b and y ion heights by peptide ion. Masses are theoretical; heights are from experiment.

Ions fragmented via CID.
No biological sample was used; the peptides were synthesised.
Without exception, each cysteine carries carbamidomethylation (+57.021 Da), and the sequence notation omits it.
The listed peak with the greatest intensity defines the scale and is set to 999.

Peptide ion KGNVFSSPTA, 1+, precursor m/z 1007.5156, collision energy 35
288.155 = 10 "y3"; 375.187 = 10 "y4";
399.235 = 70 "b4"; 546.303 = 230 "b5";
609.288 = 40 "y6"; 633.336 = 210 "b6";
708.356 = 30 "y7"; 720.367 = 999 "b7";
817.420 = 80 "b8"; 822.399 = 20 "y8";
879.421 = 80 "y9"; 918.468 = 280 "b9"

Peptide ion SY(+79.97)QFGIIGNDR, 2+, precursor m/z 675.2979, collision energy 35
290.146 = 30 "y2"; 331.069 = 130 "b2";
372.704 = 20 "y7 2+"; 404.189 = 50 "y3";
446.238 = 10 "y8 2+"; 459.128 = 230 "b3";
461.210 = 749 "y4"; 510.267 = 20 "y9 2+";
574.294 = 999 "y5"; 606.196 = 220 "b4";
631.782 = 60 "y10 2+"; 663.217 = 80 "b5";
687.378 = 90 "y6"; 744.400 = 380 "y7";
776.302 = 430 "b6"; 889.386 = 340 "b7";
891.468 = 350 "y8"; 946.407 = 40 "b8";
1019.527 = 150 "y9"; 1060.450 = 30 "b9";
1175.477 = 20 "b10"

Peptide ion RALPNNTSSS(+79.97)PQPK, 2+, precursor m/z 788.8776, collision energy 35
244.166 = 380 "y2"; 341.230 = 150 "b3";
372.224 = 20 "y3"; 384.212 = 20 "b7 2+";
427.728 = 20 "b8 2+"; 438.282 = 10 "b4";
469.277 = 999 "y4"; 552.325 = 50 "b5";
554.743 = 20 "b10 2+"; 570.240 = 10 "y10 2+";
603.269 = 50 "b11 2+"; 618.766 = 70 "y11 2+";
636.275 = 70 "y5"; 666.368 = 150 "b6";
667.298 = 320 "b12 2+"; 675.308 = 50 "y12 2+";
710.827 = 20 "y13 2+"; 715.825 = 110 "b13 2+";
723.307 = 430 "y6"; 767.416 = 190 "b7";
810.339 = 50 "y7"; 854.448 = 170 "b8";
911.387 = 50 "y8"; 941.480 = 120 "b9";
1025.430 = 30 "y9"; 1108.478 = 80 "b10";
1139.473 = 40 "y10"; 1205.531 = 30 "b11";
1236.526 = 280 "y11"; 1333.590 = 569 "b12";
1349.610 = 60 "y12"; 1430.642 = 60 "b13"

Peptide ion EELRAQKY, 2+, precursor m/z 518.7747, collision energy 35
182.081 = 187 "y1"; 259.092 = 125 "b2";
310.176 = 375 "y2"; 389.732 = 749 "y6 2+";
428.238 = 500 "b7 2+"; 454.253 = 312 "y7 2+";
509.272 = 437 "y4"; 528.278 = 125 "b4";
599.315 = 125 "b5"; 665.373 = 125 "y5";
727.373 = 999 "b6"; 778.457 = 312 "y6";
855.468 = 375 "b7"

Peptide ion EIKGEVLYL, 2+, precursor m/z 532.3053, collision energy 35
214.629 = 30 "b4 2+"; 243.134 = 30 "b2";
279.150 = 20 "b5 2+"; 295.165 = 799 "y2";
371.229 = 40 "b3"; 385.226 = 30 "b7 2+";
408.249 = 160 "y3"; 466.758 = 999 "b8 2+";
467.784 = 40 "y8 2+"; 507.318 = 40 "y4";
557.293 = 20 "b5"; 656.361 = 90 "b6";
693.382 = 20 "y6"; 769.445 = 470 "b7";
821.477 = 90 "y7"; 932.509 = 220 "b8"

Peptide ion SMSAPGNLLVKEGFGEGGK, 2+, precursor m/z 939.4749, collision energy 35
390.198 = 20 "y4"; 447.220 = 40 "y5";
474.202 = 10 "b5"; 531.223 = 20 "b6";
549.802 = 20 "b11 2+"; 594.288 = 40 "y6";
617.346 = 30 "y12 2+"; 645.266 = 20 "b7";
651.310 = 200 "y7"; 674.367 = 40 "y13 2+";
702.878 = 70 "y14 2+"; 716.369 = 20 "b14 2+";
744.879 = 40 "b15 2+"; 751.404 = 999 "y15 2+";
758.350 = 80 "b8"; 780.352 = 180 "y8";
786.923 = 240 "y16 2+"; 809.401 = 100 "b16 2+";
830.439 = 200 "y17 2+"; 837.911 = 20 "b17 2+";
866.422 = 30 "b18 2+"; 871.434 = 30 "b9";
895.959 = 110 "y18 2+"; 908.447 = 410 "y9";
970.503 = 50 "b10"; 1007.516 = 190 "y10";
1098.598 = 20 "b11"; 1120.600 = 230 "y11";
1227.640 = 110 "b12"; 1233.684 = 70 "y12";
1284.662 = 30 "b13"; 1347.727 = 60 "y13";
1404.748 = 40 "y14"; 1431.730 = 30 "b14";
1488.752 = 20 "b15"; 1501.801 = 310 "y15";
1572.838 = 20 "y16"; 1617.794 = 60 "b16";
1659.870 = 20 "y17"; 1731.837 = 20 "b18"